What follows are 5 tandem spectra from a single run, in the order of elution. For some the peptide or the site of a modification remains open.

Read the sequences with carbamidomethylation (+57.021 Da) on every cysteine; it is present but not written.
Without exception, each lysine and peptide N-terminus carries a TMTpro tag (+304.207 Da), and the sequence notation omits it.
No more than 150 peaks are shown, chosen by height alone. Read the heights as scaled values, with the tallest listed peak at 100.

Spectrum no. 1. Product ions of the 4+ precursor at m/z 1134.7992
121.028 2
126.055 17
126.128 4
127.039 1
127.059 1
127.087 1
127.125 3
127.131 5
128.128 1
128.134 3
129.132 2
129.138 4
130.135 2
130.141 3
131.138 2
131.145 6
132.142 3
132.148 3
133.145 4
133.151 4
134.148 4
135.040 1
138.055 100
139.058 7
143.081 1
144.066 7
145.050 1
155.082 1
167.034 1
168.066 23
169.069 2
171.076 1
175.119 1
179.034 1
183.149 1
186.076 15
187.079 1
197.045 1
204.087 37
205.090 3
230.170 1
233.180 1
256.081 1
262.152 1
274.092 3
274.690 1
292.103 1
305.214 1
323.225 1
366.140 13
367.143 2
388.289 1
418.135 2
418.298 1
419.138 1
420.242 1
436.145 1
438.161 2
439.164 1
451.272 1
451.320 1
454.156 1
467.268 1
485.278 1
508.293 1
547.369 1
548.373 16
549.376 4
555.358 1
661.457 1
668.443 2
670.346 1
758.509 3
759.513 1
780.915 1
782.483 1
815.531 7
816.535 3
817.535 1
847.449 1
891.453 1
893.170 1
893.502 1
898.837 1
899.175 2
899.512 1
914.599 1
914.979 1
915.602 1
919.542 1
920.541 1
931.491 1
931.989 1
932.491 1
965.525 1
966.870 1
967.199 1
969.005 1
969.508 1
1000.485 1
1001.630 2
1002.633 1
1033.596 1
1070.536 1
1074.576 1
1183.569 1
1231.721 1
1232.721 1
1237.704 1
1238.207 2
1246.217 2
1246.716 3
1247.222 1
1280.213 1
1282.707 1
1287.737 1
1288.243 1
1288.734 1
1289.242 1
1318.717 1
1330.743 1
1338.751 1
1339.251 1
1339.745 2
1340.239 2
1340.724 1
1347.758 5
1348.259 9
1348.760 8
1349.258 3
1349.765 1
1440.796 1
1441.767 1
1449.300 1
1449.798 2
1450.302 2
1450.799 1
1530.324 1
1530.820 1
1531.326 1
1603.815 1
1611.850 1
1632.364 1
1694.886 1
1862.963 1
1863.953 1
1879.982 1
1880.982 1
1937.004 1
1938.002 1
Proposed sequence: LHINHNN[+2042.7196]LTESVGPLPK at M+2 (prob. 0.90)
Elemental formula: C177[13C]14H311N33[15N]4O87; Backbone bonds with an ion: 10 of 16; Measured neutral mass: 4535.168 Da (M+2 peak)
Assignments:
y1: 451.320
y2: 548.373
y2++: 274.690
y4: 758.509
y5: 815.531
y6: 914.599
y7: 1001.630
b1: 418.298
b2: 555.358
b3: 668.443
b4: 782.483
HexNAc fragment: 138.055
HexNAc fragment: 144.066
HexNAc-2H2O: 168.066
HexNAc-H2O: 186.076
HexNAc: 204.087
NeuAc-H2O: 274.092
NeuAc: 292.103
HexHexNAc: 366.140
Y1+++: 898.837
Y0++: 1246.217
Y1++: 1347.758
int GP-CO: 127.087
int GP: 155.082
intact tag: 305.214
tag reporter: 126.128
tag reporter: 127.125
tag reporter: 127.131
tag reporter: 128.128
tag reporter: 128.134
tag reporter: 129.132
tag reporter: 129.138
tag reporter: 130.135
tag reporter: 130.141
tag reporter: 131.138
tag reporter: 131.145
tag reporter: 132.142
tag reporter: 132.148
tag reporter: 133.145
tag reporter: 133.151
tag reporter: 134.148
HexNAc fragment iso1: 139.058
HexNAc-2H2O iso1: 169.069
HexNAc-H2O iso1: 187.079
HexNAc iso1: 205.090
HexHexNAc iso1: 367.143
y2 iso1: 549.376
y4 iso1: 759.513
y5 iso1: 816.535
y5 iso2: 817.535
Y1+++ iso1: 899.175
Y1+++ iso2: 899.512
y6 iso1: 915.602
y7 iso1: 1002.633
Y0++ iso1: 1246.716
Y0++ iso2: 1247.222
Y1++ iso1: 1348.259
Y1++ iso2: 1348.760
Y1++ iso3: 1349.258

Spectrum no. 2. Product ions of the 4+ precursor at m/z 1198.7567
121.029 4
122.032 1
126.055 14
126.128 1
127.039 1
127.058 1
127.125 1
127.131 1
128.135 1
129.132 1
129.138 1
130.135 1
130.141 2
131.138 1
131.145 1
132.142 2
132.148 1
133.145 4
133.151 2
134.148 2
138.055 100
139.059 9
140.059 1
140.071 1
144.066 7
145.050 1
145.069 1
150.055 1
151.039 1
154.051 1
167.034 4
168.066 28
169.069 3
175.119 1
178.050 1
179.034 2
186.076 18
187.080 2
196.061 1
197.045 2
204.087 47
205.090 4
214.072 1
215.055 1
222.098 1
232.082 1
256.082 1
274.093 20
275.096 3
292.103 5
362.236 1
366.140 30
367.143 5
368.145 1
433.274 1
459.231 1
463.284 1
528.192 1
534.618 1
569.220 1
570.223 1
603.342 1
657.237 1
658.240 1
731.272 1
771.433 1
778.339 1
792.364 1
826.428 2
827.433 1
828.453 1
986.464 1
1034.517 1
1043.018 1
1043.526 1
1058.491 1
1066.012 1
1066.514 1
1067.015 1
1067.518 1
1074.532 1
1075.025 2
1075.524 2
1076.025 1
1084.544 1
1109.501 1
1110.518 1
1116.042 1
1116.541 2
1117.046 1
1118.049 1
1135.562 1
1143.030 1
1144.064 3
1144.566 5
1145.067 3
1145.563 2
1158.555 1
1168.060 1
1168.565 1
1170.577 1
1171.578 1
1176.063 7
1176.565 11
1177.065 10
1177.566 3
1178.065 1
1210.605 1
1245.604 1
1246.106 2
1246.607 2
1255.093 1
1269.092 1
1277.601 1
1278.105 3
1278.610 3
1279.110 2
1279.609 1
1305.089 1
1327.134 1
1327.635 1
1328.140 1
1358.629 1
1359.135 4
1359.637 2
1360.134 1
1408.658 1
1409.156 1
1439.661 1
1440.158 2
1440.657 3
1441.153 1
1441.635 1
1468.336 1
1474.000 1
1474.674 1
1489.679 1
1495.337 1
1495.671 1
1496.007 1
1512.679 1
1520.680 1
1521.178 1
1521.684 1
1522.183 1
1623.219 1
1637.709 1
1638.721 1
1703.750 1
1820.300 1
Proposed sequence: no reliable match
Measured neutral mass: 4790.998 Da

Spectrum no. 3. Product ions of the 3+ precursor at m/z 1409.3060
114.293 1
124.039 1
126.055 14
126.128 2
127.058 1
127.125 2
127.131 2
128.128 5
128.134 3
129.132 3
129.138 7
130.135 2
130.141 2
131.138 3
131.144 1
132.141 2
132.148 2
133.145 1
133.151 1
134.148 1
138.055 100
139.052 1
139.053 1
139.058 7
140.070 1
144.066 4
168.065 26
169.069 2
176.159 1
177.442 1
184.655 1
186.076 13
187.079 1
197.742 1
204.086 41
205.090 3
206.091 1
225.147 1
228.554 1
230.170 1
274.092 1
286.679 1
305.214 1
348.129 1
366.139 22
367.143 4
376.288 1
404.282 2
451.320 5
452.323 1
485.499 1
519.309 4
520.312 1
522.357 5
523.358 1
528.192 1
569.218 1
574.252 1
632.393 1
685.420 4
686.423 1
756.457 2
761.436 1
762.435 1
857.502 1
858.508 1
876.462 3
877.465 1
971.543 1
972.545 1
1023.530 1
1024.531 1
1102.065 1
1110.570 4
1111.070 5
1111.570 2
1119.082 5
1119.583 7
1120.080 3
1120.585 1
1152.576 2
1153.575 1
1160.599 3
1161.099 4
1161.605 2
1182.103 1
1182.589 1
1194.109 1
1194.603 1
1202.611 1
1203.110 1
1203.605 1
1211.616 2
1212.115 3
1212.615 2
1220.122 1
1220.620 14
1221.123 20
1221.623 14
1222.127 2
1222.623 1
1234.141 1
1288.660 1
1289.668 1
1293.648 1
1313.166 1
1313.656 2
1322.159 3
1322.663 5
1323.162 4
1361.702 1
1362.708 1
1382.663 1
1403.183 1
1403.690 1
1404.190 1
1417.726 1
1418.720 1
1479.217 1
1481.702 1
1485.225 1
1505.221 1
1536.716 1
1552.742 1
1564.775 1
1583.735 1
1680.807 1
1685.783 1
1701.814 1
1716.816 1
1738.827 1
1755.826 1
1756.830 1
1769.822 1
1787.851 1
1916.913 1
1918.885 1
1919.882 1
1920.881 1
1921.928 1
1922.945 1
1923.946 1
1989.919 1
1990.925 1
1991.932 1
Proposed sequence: VDLEDFEN[+1987.7138]NTAYAK at M+1 (prob. 0.90)
Elemental formula: C163[13C]14H280N24[15N]4O88; Backbone bonds with an ion: 12 of 13; Measured neutral mass: 4224.896 Da (M+1 peak)
Assignments:
y1: 451.320
y2: 522.357
y3: 685.420
y4: 756.457
y5: 857.502
b1: 404.282
b2: 519.309
b3: 632.393
b4: 761.436
b5: 876.462
b6: 1023.530
b7: 1152.576
HexNAc fragment: 138.055
HexNAc fragment: 144.066
HexNAc-2H2O: 168.065
HexNAc-H2O: 186.076
HexNAc: 204.086
HexHexNAc: 366.139
Y0++: 1119.082
Y1++: 1220.620
Y2++: 1322.159
intact tag: 305.214
tag reporter: 126.128
tag reporter: 127.125
tag reporter: 127.131
tag reporter: 128.128
tag reporter: 128.134
tag reporter: 129.132
tag reporter: 129.138
tag reporter: 130.135
tag reporter: 130.141
tag reporter: 131.138
tag reporter: 131.144
tag reporter: 132.141
tag reporter: 132.148
tag reporter: 133.145
tag reporter: 133.151
tag reporter: 134.148
HexNAc fragment iso1: 139.058
HexNAc-2H2O iso1: 169.069
HexNAc-H2O iso1: 187.079
HexNAc iso1: 205.090
HexNAc iso2: 206.091
HexHexNAc iso1: 367.143
y1 iso1: 452.323
b2 iso1: 520.312
y2 iso1: 523.358
y3 iso1: 686.423
b4 iso1: 762.435
y5 iso1: 858.508
b5 iso1: 877.465
b6 iso1: 1024.531
Y0++ iso1: 1119.583
Y0++ iso2: 1120.080
Y0++ iso3: 1120.585
b7 iso1: 1153.575
Y1++ iso1: 1221.123
Y1++ iso2: 1221.623
Y1++ iso3: 1222.127
Y2++ iso1: 1322.663
Y2++ iso2: 1323.162

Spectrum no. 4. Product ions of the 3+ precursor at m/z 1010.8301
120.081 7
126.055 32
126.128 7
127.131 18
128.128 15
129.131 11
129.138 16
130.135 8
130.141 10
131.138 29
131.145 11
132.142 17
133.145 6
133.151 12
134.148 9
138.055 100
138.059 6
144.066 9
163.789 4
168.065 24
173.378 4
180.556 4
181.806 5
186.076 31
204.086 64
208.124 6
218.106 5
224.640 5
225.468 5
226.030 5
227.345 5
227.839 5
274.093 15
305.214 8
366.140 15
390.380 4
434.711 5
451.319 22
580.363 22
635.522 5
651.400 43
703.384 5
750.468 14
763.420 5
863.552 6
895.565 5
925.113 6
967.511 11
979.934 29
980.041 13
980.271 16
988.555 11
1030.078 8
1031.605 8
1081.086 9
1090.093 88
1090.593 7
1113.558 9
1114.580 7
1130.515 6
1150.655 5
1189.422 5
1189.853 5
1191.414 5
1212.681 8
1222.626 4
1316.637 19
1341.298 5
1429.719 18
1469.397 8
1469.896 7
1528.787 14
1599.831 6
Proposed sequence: N[+1054.3700]MTLFSDLVAEK (prob. 0.90)
Elemental formula: C116[13C]14H214N18[15N]4O56S; Backbone bonds with an ion: 6 of 11; Measured neutral mass: 3029.468 Da
Assignments:
y1: 451.319
y2: 580.363
y3: 651.400
y4: 750.468
y5: 863.552
y8: 1212.681
b7: 1113.558
HexNAc fragment: 138.055
HexNAc fragment: 144.066
HexNAc-2H2O: 168.065
HexNAc-H2O: 186.076
HexNAc: 204.086
HexHexNAc: 366.140
Y0++: 988.555
Y1++: 1090.093
Imm-F: 120.081
intact tag: 305.214
tag reporter: 126.128
tag reporter: 127.131
tag reporter: 128.128
tag reporter: 129.131
tag reporter: 129.138
tag reporter: 130.135
tag reporter: 130.141
tag reporter: 131.138
tag reporter: 131.145
tag reporter: 132.142
tag reporter: 133.145
tag reporter: 133.151
tag reporter: 134.148
Y1++ iso1: 1090.593

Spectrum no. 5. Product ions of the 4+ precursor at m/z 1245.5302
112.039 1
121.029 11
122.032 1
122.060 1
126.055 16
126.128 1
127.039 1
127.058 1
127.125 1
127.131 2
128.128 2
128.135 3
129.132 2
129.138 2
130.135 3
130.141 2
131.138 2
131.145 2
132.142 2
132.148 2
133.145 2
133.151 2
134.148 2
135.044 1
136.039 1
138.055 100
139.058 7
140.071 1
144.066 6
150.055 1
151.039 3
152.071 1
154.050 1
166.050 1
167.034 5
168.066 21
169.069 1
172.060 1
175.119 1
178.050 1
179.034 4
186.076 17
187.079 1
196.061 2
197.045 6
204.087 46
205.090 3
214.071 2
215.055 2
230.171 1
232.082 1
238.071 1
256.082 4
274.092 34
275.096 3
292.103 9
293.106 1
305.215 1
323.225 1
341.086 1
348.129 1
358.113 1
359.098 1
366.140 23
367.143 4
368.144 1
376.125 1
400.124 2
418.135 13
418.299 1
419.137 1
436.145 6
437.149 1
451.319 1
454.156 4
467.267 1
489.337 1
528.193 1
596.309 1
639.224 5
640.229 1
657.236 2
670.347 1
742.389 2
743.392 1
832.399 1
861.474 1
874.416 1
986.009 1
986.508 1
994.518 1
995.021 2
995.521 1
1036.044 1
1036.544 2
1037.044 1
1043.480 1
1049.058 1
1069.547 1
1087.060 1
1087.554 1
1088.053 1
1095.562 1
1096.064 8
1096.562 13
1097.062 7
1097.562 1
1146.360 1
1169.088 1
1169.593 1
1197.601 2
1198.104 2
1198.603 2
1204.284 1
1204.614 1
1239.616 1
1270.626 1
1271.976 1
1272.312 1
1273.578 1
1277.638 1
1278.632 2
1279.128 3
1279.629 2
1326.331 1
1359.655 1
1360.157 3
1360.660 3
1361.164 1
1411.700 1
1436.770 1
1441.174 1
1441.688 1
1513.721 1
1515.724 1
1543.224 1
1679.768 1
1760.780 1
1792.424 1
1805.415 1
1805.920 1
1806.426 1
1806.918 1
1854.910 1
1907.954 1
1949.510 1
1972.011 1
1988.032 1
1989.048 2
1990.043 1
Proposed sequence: no peptide assigned
Measured neutral mass: 4978.092 Da

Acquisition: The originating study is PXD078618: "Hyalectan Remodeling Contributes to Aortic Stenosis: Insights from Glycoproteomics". The sample comes from Homo sapiens. Guanidine HCl extracts of valve leaflets; reduction, alkylation, trypsin/LysC digestion, C18 cleanup, TMTpro 16plex labelling, HILIC-Z glycopeptide enrichment into 16 fractions; nanoLC C18 on Orbitrap Ascend with HCD-alt-EThcD. Conditions of this sample: material: aortic valve leaflet; extract: guanidine HCl extract, glycopeptide enriched (HILIC-Z); multiplexed groups: control valve, noncalcified and calcified regions of diseased valve, pooled reference. Digest: trypsin. Measured on Orbitrap Ascend (HCD).